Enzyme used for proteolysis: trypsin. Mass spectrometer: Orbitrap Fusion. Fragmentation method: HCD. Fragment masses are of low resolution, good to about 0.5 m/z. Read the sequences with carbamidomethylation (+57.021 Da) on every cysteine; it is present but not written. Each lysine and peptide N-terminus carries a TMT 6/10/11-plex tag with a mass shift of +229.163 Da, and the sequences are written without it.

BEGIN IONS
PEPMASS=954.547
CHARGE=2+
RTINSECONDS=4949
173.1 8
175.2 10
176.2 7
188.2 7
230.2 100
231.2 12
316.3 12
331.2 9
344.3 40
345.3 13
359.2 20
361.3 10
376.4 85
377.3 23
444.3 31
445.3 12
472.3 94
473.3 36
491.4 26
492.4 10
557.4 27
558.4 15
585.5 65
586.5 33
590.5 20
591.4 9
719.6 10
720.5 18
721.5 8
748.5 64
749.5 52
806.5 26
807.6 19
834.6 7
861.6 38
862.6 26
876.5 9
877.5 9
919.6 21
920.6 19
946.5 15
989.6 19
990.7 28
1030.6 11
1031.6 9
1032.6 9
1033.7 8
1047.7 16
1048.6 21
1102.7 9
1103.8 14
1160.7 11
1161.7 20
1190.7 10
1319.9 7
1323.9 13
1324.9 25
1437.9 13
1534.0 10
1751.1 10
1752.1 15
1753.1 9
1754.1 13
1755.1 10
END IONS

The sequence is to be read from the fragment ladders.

The precursor m/z of 954.547 at charge 2+ translates to a neutral mass of 1907.079 Da.

The y series goes from the C-terminus, and its starting value is water plus a proton (19.018):
y1 376.4: +357.4 = K(+229.16)
y2 491.4: +115.0 = D
y3 590.5: +99.1 = V
y4 719.6: +129.1 = E
y5 806.5: +86.9 = S
y6 919.6: +113.1 = L/I
y7 1047.7: +128.1 = Q
y8 1160.7: +113.0 = L/I
y9 1323.9: +163.2 = Y
Spacing between the final y ion and MH+: 584.2 = a gap (residues unknown)

From a start of one proton (1.007), the b ions read from the N-terminal end:
b1 344.3: +343.3 = N with the terminal +229.16
b2 472.3: +128.0 = Q
b3 585.5: +113.2 = L/I
b4 748.5: +163.0 = Y
b5 861.6: +113.1 = L/I
b6 989.6: +128.0 = Q
b7 1102.7: +113.1 = L/I

Peptide: NQIYIQLSEVDK | calculated mass: 1907.077 Da. The steps do not tell L from I, so the letters chosen there are not shown by the ladders.

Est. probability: 99%
Peaks accounted for:
472.3: b(2)
376.4: y(1)
585.5: b(3)
748.5: b(4)
344.3: b(1)
861.6: b(5)
473.3: b(2) 13C
586.5: b(3) 13C
444.3: a(2)
557.4: a(3)
862.6: b(5) 13C
806.5: y(5)
491.4: y(2)
377.3: y(1) 13C
919.6: y(6)
359.2: y(1)-17
590.5: y(3)
1161.7: a(8)
989.6: b(6)
720.5: a(4)
1047.7: y(7)
1323.9: y(9)
316.3: a(1)
1030.6: y(7)-17
1160.7: y(8)
719.6: y(4)
492.4: y(2) 13C
591.4: y(3) 13C
1031.6: y(7)-17 13C
1102.7: b(7)